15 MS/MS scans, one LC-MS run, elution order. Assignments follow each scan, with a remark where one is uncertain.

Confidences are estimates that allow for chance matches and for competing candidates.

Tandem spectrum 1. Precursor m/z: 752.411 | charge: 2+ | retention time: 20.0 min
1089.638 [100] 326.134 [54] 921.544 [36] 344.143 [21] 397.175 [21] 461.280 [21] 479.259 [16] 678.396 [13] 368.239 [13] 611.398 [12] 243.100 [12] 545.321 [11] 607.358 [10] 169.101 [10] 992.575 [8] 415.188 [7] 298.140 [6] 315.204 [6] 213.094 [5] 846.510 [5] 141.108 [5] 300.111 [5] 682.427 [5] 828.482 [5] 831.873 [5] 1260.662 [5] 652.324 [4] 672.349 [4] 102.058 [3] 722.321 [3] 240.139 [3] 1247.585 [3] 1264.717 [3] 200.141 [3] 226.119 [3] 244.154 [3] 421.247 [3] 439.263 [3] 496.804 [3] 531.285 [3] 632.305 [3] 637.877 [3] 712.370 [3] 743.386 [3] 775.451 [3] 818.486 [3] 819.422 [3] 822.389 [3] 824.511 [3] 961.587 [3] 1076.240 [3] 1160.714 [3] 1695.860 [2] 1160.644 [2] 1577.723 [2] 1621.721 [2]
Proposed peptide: (ac)-AETAPAPAAAPAKAPK
How sure: 0.99
What each peak is: 200.141 internal AK | 243.100 b2 | 315.204 y3 | 326.134 b3-H2O | 344.143 b3 | 397.175 b4-H2O | 415.188 b4 | 461.280 y10++ | 479.259 internal PAPAAA | 496.804 y11++ | 545.321 y12++ | 611.398 y6 | 682.427 y7 | 822.389 b9 | 824.511 y9 | 921.544 y10 | 992.575 y11 | 1089.638 y12 | 1260.662 b14

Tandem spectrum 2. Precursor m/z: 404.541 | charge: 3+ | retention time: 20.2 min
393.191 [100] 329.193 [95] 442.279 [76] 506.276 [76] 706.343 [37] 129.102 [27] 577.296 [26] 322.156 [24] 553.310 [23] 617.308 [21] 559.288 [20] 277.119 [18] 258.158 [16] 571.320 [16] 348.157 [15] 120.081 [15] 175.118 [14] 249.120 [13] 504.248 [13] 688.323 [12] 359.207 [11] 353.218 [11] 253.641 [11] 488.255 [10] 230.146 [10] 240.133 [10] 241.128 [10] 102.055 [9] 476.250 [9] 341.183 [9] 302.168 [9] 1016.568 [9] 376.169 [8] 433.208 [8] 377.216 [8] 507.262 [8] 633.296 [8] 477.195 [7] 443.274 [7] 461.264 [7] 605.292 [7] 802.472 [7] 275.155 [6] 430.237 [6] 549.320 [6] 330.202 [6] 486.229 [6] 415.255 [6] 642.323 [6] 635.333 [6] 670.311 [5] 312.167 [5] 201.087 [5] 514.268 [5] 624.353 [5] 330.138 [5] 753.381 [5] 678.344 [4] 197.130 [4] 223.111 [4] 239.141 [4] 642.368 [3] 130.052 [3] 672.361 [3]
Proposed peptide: TKFEAELAM(ox)R
How sure: 0.99
What each peak is: 102.055 immonium E | 120.081 immonium F | 175.118 y1 | 201.087 internal EA | 230.146 b2 | 253.641 y4++ | 258.158 y2-CH4SO | 277.119 internal FE | 322.156 y2 | 329.193 y3-CH4SO | 348.157 internal FEA | 359.207 b3-H2O | 376.169 y3-NH3 | 377.216 b3 | 393.191 y3 | 442.279 y4-CH4SO | 476.250 internal KFEA | 477.195 internal FEAE | 488.255 b4-H2O | 506.276 y4 | 559.288 b5-H2O | 571.320 y5-CH4SO | 577.296 b5 | 617.308 y5-H2O | 678.344 a6 | 688.323 b6-H2O | 706.343 b6

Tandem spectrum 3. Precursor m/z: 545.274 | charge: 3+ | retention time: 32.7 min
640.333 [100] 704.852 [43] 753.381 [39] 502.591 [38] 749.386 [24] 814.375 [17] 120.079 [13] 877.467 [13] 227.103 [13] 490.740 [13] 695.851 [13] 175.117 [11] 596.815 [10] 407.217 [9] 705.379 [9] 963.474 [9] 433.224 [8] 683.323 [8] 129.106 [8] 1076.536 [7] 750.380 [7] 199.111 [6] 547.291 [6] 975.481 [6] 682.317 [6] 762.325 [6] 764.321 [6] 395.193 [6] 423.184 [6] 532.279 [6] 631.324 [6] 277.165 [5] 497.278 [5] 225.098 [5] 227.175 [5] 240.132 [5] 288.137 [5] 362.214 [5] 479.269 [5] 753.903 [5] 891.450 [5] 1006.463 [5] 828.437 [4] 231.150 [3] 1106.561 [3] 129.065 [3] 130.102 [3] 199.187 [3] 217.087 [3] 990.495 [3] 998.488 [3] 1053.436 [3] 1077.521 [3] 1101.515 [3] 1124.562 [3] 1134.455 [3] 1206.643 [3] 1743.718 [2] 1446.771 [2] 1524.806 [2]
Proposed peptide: GAPESVIDRC(cam)QFVR
How sure: 0.99
What each peak is: 120.079 immonium F | 129.065 b2 | 175.117 y1 | 227.103 internal PE | 433.224 y6++ | 490.740 y7++ | 502.591 y12+++ | 532.279 y4-NH3 | 547.291 y8++ | 596.815 y9++ | 631.324 y10-H2O++ | 640.333 y10++ | 695.851 y11-H2O++ | 704.852 y11++ | 753.381 y12++ | 1076.536 y8-NH3

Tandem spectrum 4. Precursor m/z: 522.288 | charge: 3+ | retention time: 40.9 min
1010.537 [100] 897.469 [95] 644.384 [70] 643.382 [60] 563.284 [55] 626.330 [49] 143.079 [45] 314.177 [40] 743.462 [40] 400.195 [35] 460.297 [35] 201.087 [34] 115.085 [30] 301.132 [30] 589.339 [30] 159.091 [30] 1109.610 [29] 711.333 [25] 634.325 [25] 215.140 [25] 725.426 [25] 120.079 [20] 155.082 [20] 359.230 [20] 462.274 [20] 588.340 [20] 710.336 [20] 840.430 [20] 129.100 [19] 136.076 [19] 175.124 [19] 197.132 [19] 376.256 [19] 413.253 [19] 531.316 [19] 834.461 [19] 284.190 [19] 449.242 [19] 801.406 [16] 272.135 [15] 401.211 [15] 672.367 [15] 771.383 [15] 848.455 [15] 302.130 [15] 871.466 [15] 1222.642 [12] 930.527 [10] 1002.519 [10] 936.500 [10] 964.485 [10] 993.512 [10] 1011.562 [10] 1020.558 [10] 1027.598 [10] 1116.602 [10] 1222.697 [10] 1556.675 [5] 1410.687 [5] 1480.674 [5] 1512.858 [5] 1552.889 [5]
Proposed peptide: AAAELVLGDVSYKTK
How sure: 0.99
What each peak is: 115.085 a2 | 129.100 y1-H2O | 136.076 immonium Y | 143.079 b2 | 302.130 internal DVS | 359.230 y3-NH3 | 376.256 y3 | 449.242 y8++ | 725.426 b8 | 840.430 b9 | 897.469 y8 | 993.512 y9-NH3 | 1010.537 y9 | 1109.610 y10 | 1222.697 y11

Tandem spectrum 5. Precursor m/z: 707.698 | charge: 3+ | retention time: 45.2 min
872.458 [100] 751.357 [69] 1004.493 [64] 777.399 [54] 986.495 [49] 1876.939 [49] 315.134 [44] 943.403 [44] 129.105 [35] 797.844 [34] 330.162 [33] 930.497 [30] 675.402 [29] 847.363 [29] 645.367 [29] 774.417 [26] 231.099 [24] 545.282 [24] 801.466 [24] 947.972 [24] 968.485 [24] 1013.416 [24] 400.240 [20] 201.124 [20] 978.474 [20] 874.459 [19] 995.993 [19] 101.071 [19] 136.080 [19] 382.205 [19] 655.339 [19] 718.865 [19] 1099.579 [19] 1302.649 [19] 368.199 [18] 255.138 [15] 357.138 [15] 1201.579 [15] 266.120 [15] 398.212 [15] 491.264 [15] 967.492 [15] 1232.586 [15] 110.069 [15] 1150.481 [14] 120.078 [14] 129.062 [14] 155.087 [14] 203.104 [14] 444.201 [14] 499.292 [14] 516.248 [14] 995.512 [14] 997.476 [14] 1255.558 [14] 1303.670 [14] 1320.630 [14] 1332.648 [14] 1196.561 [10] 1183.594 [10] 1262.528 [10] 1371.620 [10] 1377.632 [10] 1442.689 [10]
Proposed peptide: IMEEIRQQYEGVIDKNR
How sure: 0.90
What each peak is: 101.071 immonium Q | 645.367 y5 | 801.466 y7 | 874.459 y14++ | 930.497 y8 | 995.512 y16-H2O++ | 995.993 y16-NH3++ | 1004.493 y16++ | 1320.630 b10 | 1332.648 y11-NH3 | 1377.632 b11 | 1876.939 y15

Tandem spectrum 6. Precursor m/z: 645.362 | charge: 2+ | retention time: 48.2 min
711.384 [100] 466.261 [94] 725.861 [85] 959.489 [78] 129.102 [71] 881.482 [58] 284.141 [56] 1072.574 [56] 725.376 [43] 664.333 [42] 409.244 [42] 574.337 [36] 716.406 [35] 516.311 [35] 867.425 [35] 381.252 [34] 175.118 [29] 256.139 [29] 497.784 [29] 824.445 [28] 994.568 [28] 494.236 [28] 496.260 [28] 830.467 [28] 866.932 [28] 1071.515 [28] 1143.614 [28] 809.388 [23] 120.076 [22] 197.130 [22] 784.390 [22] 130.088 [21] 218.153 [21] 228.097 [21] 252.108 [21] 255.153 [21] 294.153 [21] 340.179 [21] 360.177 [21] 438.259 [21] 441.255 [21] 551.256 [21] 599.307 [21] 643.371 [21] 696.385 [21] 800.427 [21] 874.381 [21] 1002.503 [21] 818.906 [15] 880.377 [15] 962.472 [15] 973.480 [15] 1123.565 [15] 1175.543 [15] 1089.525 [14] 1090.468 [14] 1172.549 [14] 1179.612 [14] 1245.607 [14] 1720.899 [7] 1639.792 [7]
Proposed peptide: (pyro)-QAILGIHNEIAK
How sure: 0.99
What each peak is: 129.102 y1-H2O | 130.088 y1-NH3 | 218.153 y2 | 409.244 b4 | 466.261 b5 | 494.236 internal IHNE | 497.784 y9++ | 711.384 y6 | 716.406 b7 | 830.467 b8 | 881.482 y8 | 959.489 b9 | 994.568 y9 | 1072.574 b10 | 1143.614 b11

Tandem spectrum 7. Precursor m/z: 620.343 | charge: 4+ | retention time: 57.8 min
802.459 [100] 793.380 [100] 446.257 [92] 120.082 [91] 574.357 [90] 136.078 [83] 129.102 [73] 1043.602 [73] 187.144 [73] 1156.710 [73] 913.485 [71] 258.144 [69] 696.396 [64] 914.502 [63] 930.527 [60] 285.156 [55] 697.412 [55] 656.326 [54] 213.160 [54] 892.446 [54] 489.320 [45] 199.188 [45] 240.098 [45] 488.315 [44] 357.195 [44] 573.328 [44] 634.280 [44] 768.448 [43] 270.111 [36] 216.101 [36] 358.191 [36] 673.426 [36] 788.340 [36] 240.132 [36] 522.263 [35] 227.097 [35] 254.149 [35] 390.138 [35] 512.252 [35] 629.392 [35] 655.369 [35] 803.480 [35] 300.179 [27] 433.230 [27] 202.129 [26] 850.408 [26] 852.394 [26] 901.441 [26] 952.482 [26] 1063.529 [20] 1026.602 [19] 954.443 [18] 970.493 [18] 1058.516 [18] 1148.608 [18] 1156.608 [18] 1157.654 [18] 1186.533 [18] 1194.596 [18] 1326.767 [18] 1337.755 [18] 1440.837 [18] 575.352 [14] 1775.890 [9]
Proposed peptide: TLKTEYNSTNAVLLQEVKGLEK
How sure: 0.90
What each peak is: 129.102 y1-H2O | 136.078 immonium Y | 187.144 a2 | 258.144 y2-H2O | 285.156 internal NAV | 446.257 y4 | 573.328 b5 | 574.357 y5 | 673.426 y6 | 802.459 y7 | 913.485 y8-NH3 | 930.527 y8 | 1026.602 y9-NH3 | 1043.602 y9 | 1156.710 y10 | 1440.837 y13

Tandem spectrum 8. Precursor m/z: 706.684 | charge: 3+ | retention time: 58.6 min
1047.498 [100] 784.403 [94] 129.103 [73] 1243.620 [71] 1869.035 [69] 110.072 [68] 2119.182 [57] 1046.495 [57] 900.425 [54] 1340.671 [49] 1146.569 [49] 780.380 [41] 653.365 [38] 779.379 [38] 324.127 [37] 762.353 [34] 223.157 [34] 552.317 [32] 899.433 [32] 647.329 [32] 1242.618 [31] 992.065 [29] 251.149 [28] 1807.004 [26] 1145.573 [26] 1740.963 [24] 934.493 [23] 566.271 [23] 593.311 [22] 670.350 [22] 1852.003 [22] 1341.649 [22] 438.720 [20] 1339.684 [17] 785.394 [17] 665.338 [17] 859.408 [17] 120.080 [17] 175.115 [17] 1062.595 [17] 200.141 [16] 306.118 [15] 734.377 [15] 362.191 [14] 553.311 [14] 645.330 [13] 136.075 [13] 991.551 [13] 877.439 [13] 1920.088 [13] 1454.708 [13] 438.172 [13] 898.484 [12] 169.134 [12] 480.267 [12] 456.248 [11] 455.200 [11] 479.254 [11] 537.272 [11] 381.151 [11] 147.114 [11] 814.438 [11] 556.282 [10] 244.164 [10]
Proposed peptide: DAHGGKVNPPVFDMTTYLR
How sure: 0.99
What each peak is: 110.072 immonium H | 120.080 immonium F | 136.075 immonium Y | 175.115 y1 | 306.118 b3-H2O | 324.127 b3 | 381.151 b4 | 438.172 b5 | 438.720 b9++ | 479.254 internal TTYL | 552.317 y4 | 566.271 b6 | 647.329 b7-H2O | 653.365 y5 | 665.338 b7 | 670.350 y11++ | 762.353 b8-NH3 | 779.379 b8 | 784.403 y6 | 859.408 b9-NH3 | 899.433 y7 | 1046.495 y8 | 1145.573 y9 | 1242.618 y10 | 1339.684 y11

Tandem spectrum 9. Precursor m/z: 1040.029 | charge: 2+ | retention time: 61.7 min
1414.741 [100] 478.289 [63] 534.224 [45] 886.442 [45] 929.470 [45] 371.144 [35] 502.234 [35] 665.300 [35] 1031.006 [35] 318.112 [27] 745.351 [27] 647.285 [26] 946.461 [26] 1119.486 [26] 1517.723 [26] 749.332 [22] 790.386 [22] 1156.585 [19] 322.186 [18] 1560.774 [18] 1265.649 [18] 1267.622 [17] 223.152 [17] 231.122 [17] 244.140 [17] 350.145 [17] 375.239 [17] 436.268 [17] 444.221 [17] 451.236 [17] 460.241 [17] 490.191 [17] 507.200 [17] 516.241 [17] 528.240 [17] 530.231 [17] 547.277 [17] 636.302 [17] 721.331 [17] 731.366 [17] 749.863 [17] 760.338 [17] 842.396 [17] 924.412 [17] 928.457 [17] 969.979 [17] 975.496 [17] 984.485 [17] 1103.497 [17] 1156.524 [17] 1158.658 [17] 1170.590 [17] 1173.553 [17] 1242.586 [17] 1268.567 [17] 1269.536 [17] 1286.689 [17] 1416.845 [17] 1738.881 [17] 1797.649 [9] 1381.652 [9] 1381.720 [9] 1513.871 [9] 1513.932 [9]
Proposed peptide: EGMALYLQGAVPANADRFR
How sure: 0.90
What each peak is: 318.112 b3 | 322.186 y2 | 371.144 b4-H2O | 478.289 y3 | 502.234 b5 | 647.285 b6-H2O | 665.300 b6 | 928.457 y8-H2O | 929.470 y8-NH3 | 975.496 y18++ | 1031.006 precursor-H2O++ | 1156.585 y11-NH3 | 1414.741 y13 | 1560.774 y14-NH3

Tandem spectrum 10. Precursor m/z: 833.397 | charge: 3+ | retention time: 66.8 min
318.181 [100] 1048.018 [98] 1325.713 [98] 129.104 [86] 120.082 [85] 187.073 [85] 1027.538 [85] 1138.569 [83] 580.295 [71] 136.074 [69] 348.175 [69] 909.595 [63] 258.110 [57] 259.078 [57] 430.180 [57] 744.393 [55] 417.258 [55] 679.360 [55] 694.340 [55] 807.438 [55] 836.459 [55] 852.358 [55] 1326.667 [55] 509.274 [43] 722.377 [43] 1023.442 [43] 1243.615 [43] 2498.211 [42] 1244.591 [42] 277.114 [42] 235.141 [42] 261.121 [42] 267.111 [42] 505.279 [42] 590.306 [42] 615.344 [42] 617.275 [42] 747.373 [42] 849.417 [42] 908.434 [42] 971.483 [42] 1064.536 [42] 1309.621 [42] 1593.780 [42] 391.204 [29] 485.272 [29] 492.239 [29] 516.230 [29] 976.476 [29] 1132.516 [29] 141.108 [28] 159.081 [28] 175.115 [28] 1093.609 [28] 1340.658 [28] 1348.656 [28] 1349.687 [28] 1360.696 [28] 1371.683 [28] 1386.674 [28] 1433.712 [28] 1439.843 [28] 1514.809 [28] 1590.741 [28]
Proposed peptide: GEAFEM(ox)FSVIKSEGYQVYVNGK
How sure: 0.90
What each peak is: 120.082 immonium F | 129.104 y1-H2O | 136.074 immonium Y | 159.081 a2 | 187.073 b2 | 258.110 b3 | 318.181 y3 | 391.204 internal YQV | 417.258 y4 | 807.438 y7 | 1027.538 y9 | 1138.569 y10-H2O | 1243.615 y11 | 1371.683 y12 | 2498.211 precursor

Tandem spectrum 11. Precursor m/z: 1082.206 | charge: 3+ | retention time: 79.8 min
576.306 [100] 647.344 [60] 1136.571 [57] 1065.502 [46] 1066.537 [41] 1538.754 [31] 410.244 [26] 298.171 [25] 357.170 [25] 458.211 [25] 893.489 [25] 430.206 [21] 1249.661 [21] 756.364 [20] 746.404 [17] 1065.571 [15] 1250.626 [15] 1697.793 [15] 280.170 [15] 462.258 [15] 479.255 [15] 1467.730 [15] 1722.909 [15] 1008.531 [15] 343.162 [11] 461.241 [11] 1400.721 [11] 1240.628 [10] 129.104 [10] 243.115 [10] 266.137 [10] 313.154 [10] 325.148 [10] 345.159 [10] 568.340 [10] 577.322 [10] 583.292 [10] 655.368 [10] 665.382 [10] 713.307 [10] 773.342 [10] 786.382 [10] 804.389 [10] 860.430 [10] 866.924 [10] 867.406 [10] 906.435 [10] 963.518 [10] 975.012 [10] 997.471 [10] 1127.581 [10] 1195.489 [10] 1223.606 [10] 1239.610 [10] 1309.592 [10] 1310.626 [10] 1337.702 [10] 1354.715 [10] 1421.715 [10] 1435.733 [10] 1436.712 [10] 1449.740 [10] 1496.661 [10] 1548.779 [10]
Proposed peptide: TPVC(cam)PPSKSPATLSDSALDALAGDFVAPSSASK
How sure: 0.90
What each peak is: 129.104 y1-H2O | 280.170 b3-H2O | 298.171 b3 | 343.162 internal APSS | 410.244 internal PPSK | 458.211 b4 | 461.241 y5-H2O | 479.255 y5 | 576.306 y6 | 647.344 y7 | 746.404 y8 | 804.389 b16-H2O++ | 893.489 y9 | 1065.502 y11 | 1136.571 y12 | 1223.606 b12 | 1249.661 y13 | 1435.733 y15 | 1538.754 b15 | 1548.779 y16

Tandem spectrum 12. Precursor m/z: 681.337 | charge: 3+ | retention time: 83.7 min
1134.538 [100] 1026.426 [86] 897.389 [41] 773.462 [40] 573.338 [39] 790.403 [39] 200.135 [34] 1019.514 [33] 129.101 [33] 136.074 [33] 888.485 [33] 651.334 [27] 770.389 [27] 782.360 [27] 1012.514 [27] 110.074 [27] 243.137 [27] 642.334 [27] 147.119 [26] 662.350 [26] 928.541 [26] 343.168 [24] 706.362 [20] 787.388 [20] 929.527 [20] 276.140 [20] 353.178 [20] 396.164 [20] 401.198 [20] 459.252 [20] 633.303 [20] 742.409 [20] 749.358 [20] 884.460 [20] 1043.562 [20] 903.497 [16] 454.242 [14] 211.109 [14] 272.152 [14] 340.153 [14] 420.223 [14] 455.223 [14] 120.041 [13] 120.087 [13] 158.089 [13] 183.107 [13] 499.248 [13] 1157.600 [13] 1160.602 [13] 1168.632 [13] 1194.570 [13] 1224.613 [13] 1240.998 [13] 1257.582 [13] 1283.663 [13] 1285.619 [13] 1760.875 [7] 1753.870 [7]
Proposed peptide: IKADYAQLLEDMQNSFR
How sure: 0.90
What each peak is: 136.074 immonium Y | 633.303 y5-H2O | 651.334 y5 | 662.350 b6 | 782.360 y6 | 790.403 b7 | 897.389 y7 | 903.497 b8 | 1026.426 y8

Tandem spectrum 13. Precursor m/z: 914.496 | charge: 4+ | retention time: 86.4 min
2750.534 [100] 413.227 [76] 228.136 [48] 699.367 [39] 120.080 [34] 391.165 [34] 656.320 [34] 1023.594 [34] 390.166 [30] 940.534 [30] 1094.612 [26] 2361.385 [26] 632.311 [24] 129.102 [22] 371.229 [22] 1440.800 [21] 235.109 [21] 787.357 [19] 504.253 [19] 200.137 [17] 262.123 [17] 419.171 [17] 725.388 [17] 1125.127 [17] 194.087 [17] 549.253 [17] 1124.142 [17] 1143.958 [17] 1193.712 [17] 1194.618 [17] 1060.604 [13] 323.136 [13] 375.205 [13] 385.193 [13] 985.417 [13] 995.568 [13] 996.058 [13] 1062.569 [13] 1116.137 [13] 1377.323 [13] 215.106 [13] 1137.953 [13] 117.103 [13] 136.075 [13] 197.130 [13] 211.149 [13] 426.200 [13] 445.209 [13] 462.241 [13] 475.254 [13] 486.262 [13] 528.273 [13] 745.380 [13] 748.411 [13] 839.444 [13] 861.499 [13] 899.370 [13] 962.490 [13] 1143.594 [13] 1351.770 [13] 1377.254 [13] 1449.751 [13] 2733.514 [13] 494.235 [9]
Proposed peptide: VQSSFNLEPYEIQIKPLREKLLLLM(ox)QDHTR
How sure: 0.60
Lower-ranked matches: none of these (confidence 0.40)
What each peak is: 120.080 immonium F | 136.075 immonium Y | 200.137 a2 | 228.136 b2 | 371.229 internal EKL | 375.205 internal FNL | 390.166 internal EPY | 413.227 y3 | 656.320 y5 | 748.411 y12-NH3++ | 995.568 y16-NH3++ | 1060.604 y17++ | 1116.137 y18-NH3++ | 2361.385 y19 | 2733.514 y22-NH3 | 2750.534 y22

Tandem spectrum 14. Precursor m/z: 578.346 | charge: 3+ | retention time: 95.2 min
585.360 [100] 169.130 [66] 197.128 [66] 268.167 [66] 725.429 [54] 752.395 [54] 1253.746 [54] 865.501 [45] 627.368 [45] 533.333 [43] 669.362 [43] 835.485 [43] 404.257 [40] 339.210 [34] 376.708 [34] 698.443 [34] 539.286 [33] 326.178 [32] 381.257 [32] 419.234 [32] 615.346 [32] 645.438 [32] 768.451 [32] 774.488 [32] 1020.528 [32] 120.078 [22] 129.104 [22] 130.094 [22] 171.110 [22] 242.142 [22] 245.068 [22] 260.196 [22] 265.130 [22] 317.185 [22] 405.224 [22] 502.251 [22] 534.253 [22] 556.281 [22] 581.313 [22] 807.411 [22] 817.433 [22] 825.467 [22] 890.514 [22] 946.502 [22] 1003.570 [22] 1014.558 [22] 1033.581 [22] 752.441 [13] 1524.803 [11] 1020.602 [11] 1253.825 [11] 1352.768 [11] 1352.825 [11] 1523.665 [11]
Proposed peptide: GLLPVAAYLHIPDIIK
How sure: 0.90
What each peak is: 129.104 y1-H2O | 171.110 b2 | 260.196 y2 | 268.167 internal PVA | 381.257 b4 | 585.360 y5 | 615.346 internal PVAAYL | 627.368 y11++ | 698.443 y6 | 725.429 y13++ | 1253.746 y11 | 1352.768 y12

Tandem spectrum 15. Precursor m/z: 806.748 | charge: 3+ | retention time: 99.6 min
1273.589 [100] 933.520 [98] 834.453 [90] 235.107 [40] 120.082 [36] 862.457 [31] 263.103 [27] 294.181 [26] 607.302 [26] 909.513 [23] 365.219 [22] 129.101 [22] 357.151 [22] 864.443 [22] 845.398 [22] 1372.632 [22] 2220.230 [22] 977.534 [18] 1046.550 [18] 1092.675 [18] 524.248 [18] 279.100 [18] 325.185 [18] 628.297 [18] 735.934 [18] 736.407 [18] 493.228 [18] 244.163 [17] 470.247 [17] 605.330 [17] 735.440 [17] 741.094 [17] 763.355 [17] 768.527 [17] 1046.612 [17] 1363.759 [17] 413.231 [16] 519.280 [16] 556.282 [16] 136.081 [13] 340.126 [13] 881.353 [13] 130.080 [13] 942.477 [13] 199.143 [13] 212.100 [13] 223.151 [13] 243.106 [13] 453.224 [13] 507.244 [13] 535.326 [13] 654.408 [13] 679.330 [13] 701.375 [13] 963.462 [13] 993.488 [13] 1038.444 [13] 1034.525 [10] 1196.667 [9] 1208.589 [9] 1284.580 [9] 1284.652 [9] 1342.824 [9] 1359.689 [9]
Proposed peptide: DFFTEKYGGLDVLVNNAGIAFK
How sure: 0.90
What each peak is: 120.082 immonium F | 235.107 a2 | 263.103 b2 | 294.181 y2 | 357.151 internal NNAG | 365.219 y3 | 535.326 y5 | 628.297 b11-H2O++ | 834.453 y8 | 933.520 y9 | 942.477 b17++ | 1046.612 y10 | 1273.589 b11 | 1372.632 b12

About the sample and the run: The sample material stems from Cyprinus carpio. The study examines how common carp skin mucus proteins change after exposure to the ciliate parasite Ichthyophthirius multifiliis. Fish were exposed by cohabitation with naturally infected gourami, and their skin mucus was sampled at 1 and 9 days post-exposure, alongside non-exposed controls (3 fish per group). The sample: material: skin mucus; treatment: non-exposed control; group: non-exposed control. The digest was prepared with trypsin. The instrument in this experiment was TripleTOF 5600.